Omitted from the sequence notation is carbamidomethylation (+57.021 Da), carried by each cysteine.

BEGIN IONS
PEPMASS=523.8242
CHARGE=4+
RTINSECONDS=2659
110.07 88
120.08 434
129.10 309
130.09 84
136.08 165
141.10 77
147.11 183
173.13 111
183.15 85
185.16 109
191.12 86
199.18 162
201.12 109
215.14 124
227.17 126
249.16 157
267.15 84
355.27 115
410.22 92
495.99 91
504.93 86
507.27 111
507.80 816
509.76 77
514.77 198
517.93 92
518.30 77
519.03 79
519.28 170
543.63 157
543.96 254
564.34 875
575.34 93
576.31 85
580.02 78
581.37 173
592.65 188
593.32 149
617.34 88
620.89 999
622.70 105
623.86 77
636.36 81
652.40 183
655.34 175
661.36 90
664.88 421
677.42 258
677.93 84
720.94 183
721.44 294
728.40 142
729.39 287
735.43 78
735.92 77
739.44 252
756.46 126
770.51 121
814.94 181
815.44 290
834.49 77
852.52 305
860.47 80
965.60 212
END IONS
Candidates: {"KLLPEASLLITTRPVALEK": 0.90}
PTMs: none | Elemental formula: C96H170N24O27 | Theoretical neutral mass: 2091.2667 Da | Intensity explained: 51% | Bond coverage: 8 of 18 | Observed mass: 2091.268 Da | Order taken from the database: K1-L3, P4-E5, T11-E18
Assignments: 129.10 [y1-H2O], 130.09 [y1-NH3], 147.11 [y1], 173.13 [internal SL-CO], 199.18 [internal LL-CO], 201.12 [internal SL], 215.14 [internal IT], 227.17 [internal LL], 355.27 [b3], 507.80 [y9++], 564.34 [y10++], 580.02 [y16+++], 581.37 [b5], 620.89 [y11++], 652.40 [b6], 677.42 [y12++], 720.94 [y13++], 721.44 [y13++ isotope], 739.44 [b7], 756.46 [y14++], 852.52 [b8], 965.60 [b9]

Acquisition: Sample details: run type: standard. Fragmented using HCD. Origin: chemical peptide synthesis.